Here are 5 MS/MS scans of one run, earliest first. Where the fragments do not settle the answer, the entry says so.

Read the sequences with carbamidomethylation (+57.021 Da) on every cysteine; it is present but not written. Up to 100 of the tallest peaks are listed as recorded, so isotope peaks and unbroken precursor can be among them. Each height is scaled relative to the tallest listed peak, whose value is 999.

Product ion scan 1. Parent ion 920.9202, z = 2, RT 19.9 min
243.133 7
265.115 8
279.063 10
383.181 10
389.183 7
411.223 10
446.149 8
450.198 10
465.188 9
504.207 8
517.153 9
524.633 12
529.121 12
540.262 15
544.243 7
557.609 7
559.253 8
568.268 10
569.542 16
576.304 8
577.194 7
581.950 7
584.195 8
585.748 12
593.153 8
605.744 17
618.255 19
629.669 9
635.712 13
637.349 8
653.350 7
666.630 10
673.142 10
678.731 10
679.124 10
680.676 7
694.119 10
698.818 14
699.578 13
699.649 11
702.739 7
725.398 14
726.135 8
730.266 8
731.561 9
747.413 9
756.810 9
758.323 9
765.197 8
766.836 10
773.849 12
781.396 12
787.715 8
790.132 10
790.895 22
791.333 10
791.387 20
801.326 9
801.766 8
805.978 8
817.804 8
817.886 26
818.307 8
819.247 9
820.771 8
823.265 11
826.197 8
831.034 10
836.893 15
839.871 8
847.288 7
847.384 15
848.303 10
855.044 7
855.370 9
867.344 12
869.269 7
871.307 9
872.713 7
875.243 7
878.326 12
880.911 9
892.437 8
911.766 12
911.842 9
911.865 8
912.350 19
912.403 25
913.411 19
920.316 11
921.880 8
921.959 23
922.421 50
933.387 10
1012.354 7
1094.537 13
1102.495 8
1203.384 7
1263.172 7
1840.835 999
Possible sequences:
* MEKDNEANQGAIETYK: strong, 90%
Annotated peaks: 389.18 [b3], 411.22 [y3], 504.21 [b4], 540.26 [y4], 585.75 [b11-H2O^2+], 618.26 [b5], 653.35 [y5], 730.27 [b6-NH3], 781.40 [y7], 790.90 [y14^2+], 892.44 [y8-NH3], 912.40 [p-NH3^2+], 1094.54 [y10], 1840.84 [p]

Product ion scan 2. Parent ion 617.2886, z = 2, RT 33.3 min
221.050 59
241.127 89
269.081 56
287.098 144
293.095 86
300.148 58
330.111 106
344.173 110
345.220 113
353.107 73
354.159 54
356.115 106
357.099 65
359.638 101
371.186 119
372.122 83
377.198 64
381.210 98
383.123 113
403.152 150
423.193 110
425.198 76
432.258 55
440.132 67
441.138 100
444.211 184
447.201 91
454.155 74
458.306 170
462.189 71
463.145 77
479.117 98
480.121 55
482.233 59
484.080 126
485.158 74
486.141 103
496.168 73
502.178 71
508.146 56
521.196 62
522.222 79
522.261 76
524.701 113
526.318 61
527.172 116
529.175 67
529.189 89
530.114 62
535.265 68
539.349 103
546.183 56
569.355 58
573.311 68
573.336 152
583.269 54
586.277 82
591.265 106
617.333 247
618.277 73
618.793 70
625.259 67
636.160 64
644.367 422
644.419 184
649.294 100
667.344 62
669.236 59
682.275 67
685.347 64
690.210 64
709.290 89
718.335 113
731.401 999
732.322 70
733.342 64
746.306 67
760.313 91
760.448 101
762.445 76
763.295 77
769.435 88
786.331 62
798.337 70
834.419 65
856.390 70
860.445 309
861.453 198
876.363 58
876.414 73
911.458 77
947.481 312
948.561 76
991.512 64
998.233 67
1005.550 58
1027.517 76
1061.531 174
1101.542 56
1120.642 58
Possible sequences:
* DGNSESADLLGR: very strong, 99%
Annotated peaks: 287.10 [b3], 345.22 [y3], 356.12 [b4-H2O], 357.10 [b4-NH3], 458.31 [y4], 485.16 [b5-H2O], 486.14 [b5-NH3], 522.26 [y10-H2O^2+], 573.34 [y5], 644.37 [y6], 731.40 [y7], 860.45 [y8], 861.45 [y8 isotope], 947.48 [y9], 1061.53 [y10]

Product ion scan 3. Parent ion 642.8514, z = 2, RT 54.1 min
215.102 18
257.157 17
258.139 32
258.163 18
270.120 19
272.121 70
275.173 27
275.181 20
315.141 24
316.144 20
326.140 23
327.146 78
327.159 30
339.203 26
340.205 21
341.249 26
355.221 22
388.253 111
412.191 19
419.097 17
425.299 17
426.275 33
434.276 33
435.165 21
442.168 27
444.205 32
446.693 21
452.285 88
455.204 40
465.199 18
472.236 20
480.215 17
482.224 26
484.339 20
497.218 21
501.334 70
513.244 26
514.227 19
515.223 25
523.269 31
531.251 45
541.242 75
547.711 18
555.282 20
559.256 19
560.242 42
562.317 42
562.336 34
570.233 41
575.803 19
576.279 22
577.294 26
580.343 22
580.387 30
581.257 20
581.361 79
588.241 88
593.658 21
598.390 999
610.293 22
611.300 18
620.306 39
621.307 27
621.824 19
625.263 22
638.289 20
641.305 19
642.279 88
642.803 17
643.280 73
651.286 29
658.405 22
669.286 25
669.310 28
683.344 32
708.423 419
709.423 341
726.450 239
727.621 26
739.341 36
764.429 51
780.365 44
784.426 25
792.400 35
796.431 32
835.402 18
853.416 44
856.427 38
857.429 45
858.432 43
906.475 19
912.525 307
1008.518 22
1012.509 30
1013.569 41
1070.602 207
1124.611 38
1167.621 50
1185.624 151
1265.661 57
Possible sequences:
* VDGTWQPLLQK: very strong, 99%
Annotated peaks: 215.10 [b2], 257.16 [y2-H2O], 258.14 [y2-NH3], 272.12 [b3], 275.17 [y2], 315.14 [int(WQ)], 339.20 [int(QPL)], 355.22 [y6-NH3^2+], 388.25 [y3], 452.29 [int(QPLL)], 501.33 [y4], 513.24 [int(TWQP)], 531.25 [a5], 541.24 [b5-H2O], 559.26 [b5], 581.36 [y5-NH3], 598.39 [y5], 669.29 [b6-H2O], 726.45 [y6], 912.53 [y7], 1013.57 [y8], 1070.60 [y9], 1167.62 [y10-H2O], 1185.62 [y10]

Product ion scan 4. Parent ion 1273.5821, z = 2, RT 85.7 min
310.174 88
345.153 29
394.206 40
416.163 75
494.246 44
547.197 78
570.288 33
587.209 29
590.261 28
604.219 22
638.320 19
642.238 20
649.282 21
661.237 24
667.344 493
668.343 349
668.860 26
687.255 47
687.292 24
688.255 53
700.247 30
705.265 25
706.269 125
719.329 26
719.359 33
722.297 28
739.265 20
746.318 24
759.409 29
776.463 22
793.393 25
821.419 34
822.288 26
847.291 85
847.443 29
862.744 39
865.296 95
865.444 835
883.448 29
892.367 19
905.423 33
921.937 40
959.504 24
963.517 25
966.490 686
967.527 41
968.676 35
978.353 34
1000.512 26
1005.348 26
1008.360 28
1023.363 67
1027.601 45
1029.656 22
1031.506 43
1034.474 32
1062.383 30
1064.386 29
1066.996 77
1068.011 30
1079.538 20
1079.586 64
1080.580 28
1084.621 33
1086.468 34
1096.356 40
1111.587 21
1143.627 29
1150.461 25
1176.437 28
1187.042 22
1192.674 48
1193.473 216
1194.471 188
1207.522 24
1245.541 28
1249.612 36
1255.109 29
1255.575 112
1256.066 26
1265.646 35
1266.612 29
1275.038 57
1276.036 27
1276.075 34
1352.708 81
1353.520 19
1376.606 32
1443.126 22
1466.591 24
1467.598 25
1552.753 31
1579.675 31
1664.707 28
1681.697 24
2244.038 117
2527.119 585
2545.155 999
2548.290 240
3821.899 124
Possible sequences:
* FVFNMHDTDSDGTITLEEYRR: weak, 60%
Annotated peaks: 394.21 [b3], 847.44 [y6-H2O], 865.44 [y6], 966.49 [y7], 1079.59 [y8], 1080.58 [y8 isotope], 1467.60 [b13], 1664.71 [b15-NH3], 1681.70 [b15]

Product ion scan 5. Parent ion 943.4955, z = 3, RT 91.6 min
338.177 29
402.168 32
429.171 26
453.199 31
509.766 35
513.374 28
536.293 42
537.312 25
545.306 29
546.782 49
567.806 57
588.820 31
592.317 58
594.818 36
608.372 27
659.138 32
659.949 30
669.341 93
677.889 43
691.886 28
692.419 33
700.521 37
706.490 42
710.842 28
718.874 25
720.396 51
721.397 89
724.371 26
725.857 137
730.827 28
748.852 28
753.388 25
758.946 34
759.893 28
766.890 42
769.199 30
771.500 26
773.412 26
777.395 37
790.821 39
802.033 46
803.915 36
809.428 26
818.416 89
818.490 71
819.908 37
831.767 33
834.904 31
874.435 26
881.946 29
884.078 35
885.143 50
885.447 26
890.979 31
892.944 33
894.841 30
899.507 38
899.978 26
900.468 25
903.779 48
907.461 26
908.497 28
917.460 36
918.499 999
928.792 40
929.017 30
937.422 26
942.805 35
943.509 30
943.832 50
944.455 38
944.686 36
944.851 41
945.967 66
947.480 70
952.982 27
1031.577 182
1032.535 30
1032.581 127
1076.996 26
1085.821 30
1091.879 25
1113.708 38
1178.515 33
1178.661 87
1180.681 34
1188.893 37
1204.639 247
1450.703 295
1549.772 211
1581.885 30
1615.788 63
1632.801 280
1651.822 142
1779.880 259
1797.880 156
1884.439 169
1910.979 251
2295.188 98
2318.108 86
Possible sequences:
* NAHGVLLLNSNAMDVTFLPTPALTYR: strong, 90%
Annotated peaks: 338.18 [y2], 592.32 [b6], 720.40 [y6], 725.86 [b14^2+], 766.89 [b15-NH3^2+], 803.92 [y14-H2O^2+], 818.49 [b8], 918.50 [y8], 947.48 [b18-NH3^2+], 1031.58 [y9], 1032.58 [y9 isotope], 1178.66 [y10], 1204.64 [b12], 1450.70 [b14], 1549.77 [b15], 1632.80 [b16-H2O], 1779.88 [b17-H2O], 1797.88 [b17], 1910.98 [b18]

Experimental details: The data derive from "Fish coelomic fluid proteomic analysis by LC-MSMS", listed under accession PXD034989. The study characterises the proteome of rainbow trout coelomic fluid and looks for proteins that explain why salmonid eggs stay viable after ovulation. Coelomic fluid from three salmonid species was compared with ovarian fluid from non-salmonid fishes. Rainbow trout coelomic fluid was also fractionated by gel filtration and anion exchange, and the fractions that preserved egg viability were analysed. Digestion was done with trypsin. Instrument of acquisition: timsTOF Pro.